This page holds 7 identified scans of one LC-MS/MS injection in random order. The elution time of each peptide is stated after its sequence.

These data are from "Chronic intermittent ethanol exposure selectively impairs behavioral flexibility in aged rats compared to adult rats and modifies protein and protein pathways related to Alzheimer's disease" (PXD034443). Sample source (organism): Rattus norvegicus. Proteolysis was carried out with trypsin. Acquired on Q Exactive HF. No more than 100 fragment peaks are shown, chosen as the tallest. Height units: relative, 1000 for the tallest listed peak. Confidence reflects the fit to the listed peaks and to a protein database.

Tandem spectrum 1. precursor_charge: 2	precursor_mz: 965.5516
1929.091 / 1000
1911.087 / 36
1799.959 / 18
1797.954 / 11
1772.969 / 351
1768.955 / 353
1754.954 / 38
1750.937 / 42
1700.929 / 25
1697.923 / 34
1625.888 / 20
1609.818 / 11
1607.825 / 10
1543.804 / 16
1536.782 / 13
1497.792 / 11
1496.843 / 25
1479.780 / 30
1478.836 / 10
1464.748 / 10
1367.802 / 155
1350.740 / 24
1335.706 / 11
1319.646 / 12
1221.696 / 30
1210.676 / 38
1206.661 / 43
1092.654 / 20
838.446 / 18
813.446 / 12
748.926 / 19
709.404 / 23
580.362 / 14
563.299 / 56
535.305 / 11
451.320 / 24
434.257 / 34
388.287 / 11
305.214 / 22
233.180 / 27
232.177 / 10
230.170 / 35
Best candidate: [TMTpro]-EEPK[TMTpro]EEEK[TMTpro] (99%)
Fragment matches: y1 = 451.320, y2 = 580.362, y3 = 709.404, y4 = 838.446, y6 = 1367.802, y7 = 1496.843, y7(2+) = 748.926, b1 = 434.257, b2 = 563.299, b4 = 1092.654, b5 = 1221.696, b6 = 1350.740, b7 = 1479.780, y7-H2O = 1478.836, a2 = 535.305, intact tag = 305.214
Elution time: 29.8 minutes

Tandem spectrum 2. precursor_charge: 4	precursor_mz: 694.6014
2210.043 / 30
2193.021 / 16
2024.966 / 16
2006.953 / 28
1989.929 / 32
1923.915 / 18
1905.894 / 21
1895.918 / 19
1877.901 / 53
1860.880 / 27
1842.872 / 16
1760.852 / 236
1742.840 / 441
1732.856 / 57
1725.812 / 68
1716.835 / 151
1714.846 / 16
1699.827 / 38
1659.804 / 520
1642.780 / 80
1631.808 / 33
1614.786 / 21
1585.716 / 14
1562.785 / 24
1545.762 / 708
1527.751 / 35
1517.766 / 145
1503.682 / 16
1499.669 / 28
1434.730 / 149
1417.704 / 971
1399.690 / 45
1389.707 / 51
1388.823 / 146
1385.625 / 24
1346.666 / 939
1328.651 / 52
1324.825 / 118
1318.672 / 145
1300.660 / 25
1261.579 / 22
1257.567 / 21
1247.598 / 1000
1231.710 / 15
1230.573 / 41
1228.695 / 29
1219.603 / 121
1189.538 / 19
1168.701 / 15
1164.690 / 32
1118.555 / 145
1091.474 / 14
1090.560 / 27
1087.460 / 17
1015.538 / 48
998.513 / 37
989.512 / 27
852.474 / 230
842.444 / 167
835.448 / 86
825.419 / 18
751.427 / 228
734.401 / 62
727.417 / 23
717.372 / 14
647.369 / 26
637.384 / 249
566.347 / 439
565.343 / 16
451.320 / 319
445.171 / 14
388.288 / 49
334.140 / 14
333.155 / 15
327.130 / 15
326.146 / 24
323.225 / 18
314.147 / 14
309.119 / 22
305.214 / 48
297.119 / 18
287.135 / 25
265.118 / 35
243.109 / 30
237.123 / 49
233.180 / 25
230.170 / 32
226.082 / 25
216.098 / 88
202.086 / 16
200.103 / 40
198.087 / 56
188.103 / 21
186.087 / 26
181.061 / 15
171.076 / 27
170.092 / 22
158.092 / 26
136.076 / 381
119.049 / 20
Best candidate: [TMTpro]-RHEDFEEVAQNTYTNADK[TMTpro] (99%)
Fragment matches: y1 = 451.320, y2 = 566.347, y3 = 637.384, y4 = 751.427, y5 = 852.474, y6 = 1015.538, b3 = 727.417, b4 = 842.444, b5 = 989.512, b6 = 1118.555, b7 = 1247.598, b8 = 1346.666, b9 = 1417.704, b10 = 1545.762, b11 = 1659.804, b12 = 1760.852, b13 = 1923.915, b14 = 2024.966, b16 = 2210.043, y4-NH3 = 734.401, y5-NH3 = 835.448, y6-NH3 = 998.513, b4-NH3 = 825.419, b7-NH3 = 1230.573, b8-H2O = 1328.651, b9-H2O = 1399.690, b10-H2O = 1527.751, b11-NH3 = 1642.780, b12-H2O = 1742.840, b13-H2O = 1905.894, b14-H2O = 2006.953, b16-NH3 = 2193.021, a6 = 1090.560, a7 = 1219.603, a8 = 1318.672, a9 = 1389.707, a10 = 1517.766, a11 = 1631.808, a12 = 1732.856, a13 = 1895.918, NA-CO internal = 158.092, NA internal = 186.087, NT-CO internal = 188.103, NT-H2O internal = 198.087, AQ internal = 200.103, NT internal = 216.098, TY-CO internal = 237.123, QN internal = 243.109, TY internal = 265.118, TNA internal = 287.135, AQN internal = 314.147, imm. Y = 136.076, intact tag = 305.214
Elution time: 42.8 minutes

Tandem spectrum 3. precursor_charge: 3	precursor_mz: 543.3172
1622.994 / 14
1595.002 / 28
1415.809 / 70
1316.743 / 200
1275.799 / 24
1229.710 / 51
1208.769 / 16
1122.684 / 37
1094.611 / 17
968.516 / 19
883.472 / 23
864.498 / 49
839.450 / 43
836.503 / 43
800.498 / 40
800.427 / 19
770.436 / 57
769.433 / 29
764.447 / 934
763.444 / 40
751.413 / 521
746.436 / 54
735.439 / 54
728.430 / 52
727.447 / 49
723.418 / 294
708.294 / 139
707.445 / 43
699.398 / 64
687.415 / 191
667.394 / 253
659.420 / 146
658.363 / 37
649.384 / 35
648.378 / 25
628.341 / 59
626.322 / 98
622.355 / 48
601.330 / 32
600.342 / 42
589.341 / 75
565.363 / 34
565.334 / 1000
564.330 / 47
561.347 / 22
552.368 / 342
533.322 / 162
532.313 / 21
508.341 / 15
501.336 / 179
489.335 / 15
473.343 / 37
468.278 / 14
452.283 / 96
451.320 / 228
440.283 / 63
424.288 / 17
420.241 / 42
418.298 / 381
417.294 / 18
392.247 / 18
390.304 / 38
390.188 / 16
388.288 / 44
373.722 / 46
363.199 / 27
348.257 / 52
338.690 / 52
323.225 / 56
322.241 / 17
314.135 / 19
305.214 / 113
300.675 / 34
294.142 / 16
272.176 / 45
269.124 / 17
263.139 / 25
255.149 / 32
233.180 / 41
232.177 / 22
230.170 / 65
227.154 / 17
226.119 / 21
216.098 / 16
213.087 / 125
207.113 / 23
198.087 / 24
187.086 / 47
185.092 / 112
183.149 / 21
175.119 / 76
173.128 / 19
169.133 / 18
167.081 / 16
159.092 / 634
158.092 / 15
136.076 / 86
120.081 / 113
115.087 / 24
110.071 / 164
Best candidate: [TMTpro]-LM[Oxidation]WIPDTK[TMTpro] (99%)
Fragment matches: y1 = 451.320, y2 = 552.368, y3 = 667.394, y4 = 764.447, y6(2+) = 532.313, b1 = 418.298, b2 = 565.334, b3 = 751.413, b4 = 864.498, y3-H2O = 649.384, y4-H2O = 746.436, y4-H2O(2+) = 373.722, b2-CH4SO = 501.336, b3-CH4SO = 687.415, b4-CH4SO = 800.498, a1 = 390.304, a3 = 723.418, a4 = 836.503, PD-CO internal = 185.092, PD internal = 213.087, PDT internal = 314.135, imm. W = 159.092, intact tag = 305.214
Elution time: 76.1 minutes

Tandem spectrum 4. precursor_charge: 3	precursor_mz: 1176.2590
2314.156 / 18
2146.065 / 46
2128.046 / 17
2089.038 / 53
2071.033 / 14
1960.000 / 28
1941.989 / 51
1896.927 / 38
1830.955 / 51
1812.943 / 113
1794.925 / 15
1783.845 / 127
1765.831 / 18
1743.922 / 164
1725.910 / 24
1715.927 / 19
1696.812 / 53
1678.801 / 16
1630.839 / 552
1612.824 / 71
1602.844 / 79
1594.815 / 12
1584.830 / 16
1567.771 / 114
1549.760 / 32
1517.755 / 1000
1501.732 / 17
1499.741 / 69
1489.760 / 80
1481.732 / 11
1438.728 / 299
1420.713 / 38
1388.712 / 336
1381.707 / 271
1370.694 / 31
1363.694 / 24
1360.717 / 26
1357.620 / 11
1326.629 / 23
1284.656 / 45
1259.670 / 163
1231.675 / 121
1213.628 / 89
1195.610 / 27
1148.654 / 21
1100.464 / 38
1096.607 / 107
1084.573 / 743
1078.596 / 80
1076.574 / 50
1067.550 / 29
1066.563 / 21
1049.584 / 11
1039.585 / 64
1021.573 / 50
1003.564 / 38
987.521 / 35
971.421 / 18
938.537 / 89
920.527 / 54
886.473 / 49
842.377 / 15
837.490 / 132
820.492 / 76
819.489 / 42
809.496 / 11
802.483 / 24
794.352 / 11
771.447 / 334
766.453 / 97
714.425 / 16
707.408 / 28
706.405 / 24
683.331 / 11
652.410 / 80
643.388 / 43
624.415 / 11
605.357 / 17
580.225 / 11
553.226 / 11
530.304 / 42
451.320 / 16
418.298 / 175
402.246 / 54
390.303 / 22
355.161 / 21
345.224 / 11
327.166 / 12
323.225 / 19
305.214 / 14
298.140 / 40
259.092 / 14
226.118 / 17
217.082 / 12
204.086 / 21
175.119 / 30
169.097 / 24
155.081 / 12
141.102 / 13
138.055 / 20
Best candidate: [TMTpro]-LPHNATTGYEELLSEEGPAEPTDGALQGGLR (99%)
Fragment matches: y1 = 175.119, y3 = 345.224, y4 = 402.246, y5 = 530.304, y6 = 643.388, y7 = 714.425, y8 = 771.447, y9 = 886.473, y10 = 987.521, y11 = 1084.573, y13 = 1284.656, y14 = 1381.707, y15 = 1438.728, y16 = 1567.771, y17 = 1696.812, y18 = 1783.845, y19 = 1896.927, b1 = 418.298, b3 = 652.410, b4 = 766.453, b5 = 837.490, b6 = 938.537, b7 = 1039.585, b8 = 1096.607, b9 = 1259.670, b10 = 1388.712, b11 = 1517.755, b12 = 1630.839, b13 = 1743.922, b14 = 1830.955, b15 = 1960.000, b16 = 2089.038, b17 = 2146.065, b19 = 2314.156, y11-H2O = 1066.563, y11-NH3 = 1067.550, y12-H2O = 1195.610, y14-H2O = 1363.694, y15-H2O = 1420.713, y16-H2O = 1549.760, y17-H2O = 1678.801, y18-H2O = 1765.831, b6-H2O = 920.527, b7-H2O = 1021.573, b8-H2O = 1078.596, b10-H2O = 1370.694, b11-H2O = 1499.741, b12-H2O = 1612.824, b13-H2O = 1725.910, b14-H2O = 1812.943, b15-H2O = 1941.989, b16-H2O = 2071.033, b17-H2O = 2128.046, a1 = 390.303, a3 = 624.415, a5 = 809.496, a9 = 1231.675, a10 = 1360.717, a11 = 1489.760, a12 = 1602.844, a13 = 1715.927, PA-CO internal = 141.102, GP internal = 155.081, PA internal = 169.097, SE internal = 217.082, GPA internal = 226.118, EE internal = 259.092, PAE internal = 298.140, EGPA internal = 355.161, intact tag = 305.214
Elution time: 77.5 minutes

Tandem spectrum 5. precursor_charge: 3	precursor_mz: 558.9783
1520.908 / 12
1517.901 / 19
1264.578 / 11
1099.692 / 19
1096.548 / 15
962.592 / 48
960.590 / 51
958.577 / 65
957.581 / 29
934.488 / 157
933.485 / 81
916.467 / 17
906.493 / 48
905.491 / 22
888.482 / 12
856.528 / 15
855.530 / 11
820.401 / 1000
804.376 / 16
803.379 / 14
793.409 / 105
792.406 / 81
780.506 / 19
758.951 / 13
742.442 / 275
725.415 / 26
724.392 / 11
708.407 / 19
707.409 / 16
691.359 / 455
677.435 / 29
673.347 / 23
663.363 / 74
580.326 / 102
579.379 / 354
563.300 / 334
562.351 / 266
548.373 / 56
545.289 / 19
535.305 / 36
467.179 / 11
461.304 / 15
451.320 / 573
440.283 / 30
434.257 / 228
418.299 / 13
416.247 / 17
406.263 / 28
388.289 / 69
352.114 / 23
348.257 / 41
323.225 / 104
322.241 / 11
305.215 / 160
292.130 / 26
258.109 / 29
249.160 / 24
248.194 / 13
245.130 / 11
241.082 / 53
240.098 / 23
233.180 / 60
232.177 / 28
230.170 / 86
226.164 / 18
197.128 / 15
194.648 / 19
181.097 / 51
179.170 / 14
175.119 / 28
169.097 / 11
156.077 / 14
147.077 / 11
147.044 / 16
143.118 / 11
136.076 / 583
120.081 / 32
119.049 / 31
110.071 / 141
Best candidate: [TMTpro]-EEQELYQK[TMTpro] (99%)
Fragment matches: y1 = 451.320, y1(2+) = 226.164, y2 = 579.379, y3 = 742.442, y4 = 855.530, b1 = 434.257, b2 = 563.300, b3 = 691.359, b4 = 820.401, b5 = 933.485, b6 = 1096.548, y2-NH3 = 562.351, y3-NH3 = 725.415, b2-H2O = 545.289, b3-H2O = 673.347, b4-NH3 = 803.379, b5-NH3 = 916.467, a1 = 406.263, a2 = 535.305, a3 = 663.363, a4 = 792.406, a5 = 905.491, EQ-H2O internal = 240.098, EQ internal = 258.109, YQ internal = 292.130, imm. Y = 136.076, intact tag = 305.215
Elution time: 45.0 minutes

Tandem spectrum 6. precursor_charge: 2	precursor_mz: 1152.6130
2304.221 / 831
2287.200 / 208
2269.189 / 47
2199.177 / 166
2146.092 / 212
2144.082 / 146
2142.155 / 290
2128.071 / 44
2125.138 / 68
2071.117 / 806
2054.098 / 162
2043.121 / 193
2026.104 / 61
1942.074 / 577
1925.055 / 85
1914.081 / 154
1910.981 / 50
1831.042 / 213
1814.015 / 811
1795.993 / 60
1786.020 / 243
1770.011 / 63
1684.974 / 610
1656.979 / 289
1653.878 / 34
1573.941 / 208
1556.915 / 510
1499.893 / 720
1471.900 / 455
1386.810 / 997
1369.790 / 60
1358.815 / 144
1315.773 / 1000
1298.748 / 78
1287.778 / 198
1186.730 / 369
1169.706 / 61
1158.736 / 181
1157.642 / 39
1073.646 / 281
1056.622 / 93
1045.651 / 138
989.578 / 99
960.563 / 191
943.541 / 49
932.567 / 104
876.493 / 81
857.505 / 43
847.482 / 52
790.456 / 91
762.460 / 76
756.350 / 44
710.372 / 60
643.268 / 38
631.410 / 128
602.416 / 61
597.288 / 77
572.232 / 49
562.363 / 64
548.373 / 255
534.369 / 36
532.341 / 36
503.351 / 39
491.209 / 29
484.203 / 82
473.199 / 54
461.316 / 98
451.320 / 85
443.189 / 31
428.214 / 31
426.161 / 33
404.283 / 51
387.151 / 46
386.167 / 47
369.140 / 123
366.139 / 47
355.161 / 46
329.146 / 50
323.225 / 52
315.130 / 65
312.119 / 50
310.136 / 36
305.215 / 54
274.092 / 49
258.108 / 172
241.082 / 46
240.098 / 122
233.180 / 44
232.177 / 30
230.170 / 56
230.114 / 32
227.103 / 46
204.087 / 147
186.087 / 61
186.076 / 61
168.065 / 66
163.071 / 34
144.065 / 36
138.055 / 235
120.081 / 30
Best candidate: [TMTpro]-RTPMGLLLEALGQEQEAGS (99%)
Fragment matches: y2 = 163.071, y5 = 491.209, b1 = 461.316, b2 = 562.363, b4 = 790.456, b5 = 847.482, b6 = 960.563, b7 = 1073.646, b8 = 1186.730, b9 = 1315.773, b10 = 1386.810, b11 = 1499.893, b12 = 1556.915, b13 = 1684.974, b14 = 1814.015, b15 = 1942.074, b16 = 2071.117, b17 = 2142.155, b18 = 2199.177, y5-H2O = 473.199, b6-NH3 = 943.541, b7-NH3 = 1056.622, b8-NH3 = 1169.706, b9-NH3 = 1298.748, b10-NH3 = 1369.790, b14-H2O = 1795.993, b15-NH3 = 1925.055, b16-NH3 = 2054.098, b17-NH3 = 2125.138, a2 = 534.369, a4 = 762.460, a6 = 932.567, a7 = 1045.651, a8 = 1158.736, a9 = 1287.778, a10 = 1358.815, a11 = 1471.900, a13 = 1656.979, a14 = 1786.020, a15 = 1914.081, a16 = 2043.121, prec = 2304.221, GQ internal = 186.087, QE-CO internal = 230.114, QE-H2O internal = 240.098, QE internal = 258.108, GQE internal = 315.130, QEA internal = 329.146, EQE-H2O internal = 369.140, QEQ internal = 386.167, EQE internal = 387.151, LGQE internal = 428.214, GQEQ internal = 443.189, intact tag = 305.215
Elution time: 99.7 minutes

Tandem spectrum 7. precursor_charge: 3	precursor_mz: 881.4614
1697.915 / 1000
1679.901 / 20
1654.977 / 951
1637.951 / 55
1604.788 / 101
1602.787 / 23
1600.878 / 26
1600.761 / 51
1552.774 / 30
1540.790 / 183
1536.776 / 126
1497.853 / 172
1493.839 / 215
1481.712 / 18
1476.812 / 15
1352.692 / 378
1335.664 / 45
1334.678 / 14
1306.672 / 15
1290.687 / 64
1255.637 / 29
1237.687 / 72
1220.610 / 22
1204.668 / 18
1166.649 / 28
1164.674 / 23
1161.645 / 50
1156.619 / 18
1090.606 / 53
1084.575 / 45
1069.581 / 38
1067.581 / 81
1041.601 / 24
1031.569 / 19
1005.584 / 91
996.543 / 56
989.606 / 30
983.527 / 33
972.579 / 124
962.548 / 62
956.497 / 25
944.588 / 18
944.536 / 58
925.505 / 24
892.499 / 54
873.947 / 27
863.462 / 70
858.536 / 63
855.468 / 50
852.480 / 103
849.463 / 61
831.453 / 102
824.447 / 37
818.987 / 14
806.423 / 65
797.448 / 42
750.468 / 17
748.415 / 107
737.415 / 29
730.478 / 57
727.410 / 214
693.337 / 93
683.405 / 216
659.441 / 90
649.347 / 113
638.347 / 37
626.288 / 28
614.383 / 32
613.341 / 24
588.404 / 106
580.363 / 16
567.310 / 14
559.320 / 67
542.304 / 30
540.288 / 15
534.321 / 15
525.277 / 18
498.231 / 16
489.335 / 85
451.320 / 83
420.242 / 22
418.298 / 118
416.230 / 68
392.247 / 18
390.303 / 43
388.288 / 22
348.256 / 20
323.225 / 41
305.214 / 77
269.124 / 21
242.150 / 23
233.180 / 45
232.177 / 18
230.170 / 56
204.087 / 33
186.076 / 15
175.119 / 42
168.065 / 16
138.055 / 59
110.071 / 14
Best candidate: [TMTpro]-AGTDVTLQAEPGNTQQPAPSTVR (99%)
Fragment matches: y1 = 175.119, y5 = 559.320, y7 = 727.410, y8 = 855.468, y9 = 983.527, y10 = 1084.575, y12 = 1255.637, y13 = 1352.692, y15 = 1552.774, b3 = 534.321, b4 = 649.347, b5 = 748.415, b6 = 849.463, b7 = 962.548, b8 = 1090.606, b9 = 1161.645, b10 = 1290.687, y13-H2O = 1334.678, y13-NH3 = 1335.664, b6-H2O = 831.453, b7-H2O = 944.536, b13-H2O = 1540.790, a1 = 348.256, PGN internal = 269.124, PGNTQ internal = 498.231, PGNTQQ internal = 626.288, intact tag = 305.214
Elution time: 51.3 minutes